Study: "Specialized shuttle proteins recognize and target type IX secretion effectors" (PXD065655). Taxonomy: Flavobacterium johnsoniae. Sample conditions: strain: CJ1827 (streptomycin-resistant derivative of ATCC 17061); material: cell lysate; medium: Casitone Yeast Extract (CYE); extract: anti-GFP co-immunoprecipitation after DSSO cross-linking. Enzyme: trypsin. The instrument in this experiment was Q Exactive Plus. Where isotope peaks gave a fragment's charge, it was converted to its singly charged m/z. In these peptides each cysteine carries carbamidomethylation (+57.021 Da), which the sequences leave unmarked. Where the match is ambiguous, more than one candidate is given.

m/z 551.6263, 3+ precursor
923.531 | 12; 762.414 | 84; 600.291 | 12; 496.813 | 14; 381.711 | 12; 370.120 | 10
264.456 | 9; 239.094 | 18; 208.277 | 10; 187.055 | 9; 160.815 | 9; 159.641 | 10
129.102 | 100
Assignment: AEKDGVYKPYVQQK
Estimated confidence: uncertain
Precursor neutral mass: 1651.857 Da
Explained peaks: 129.102 y1-H2O, 381.711 y6²⁺, 600.291 b6, 762.414 y6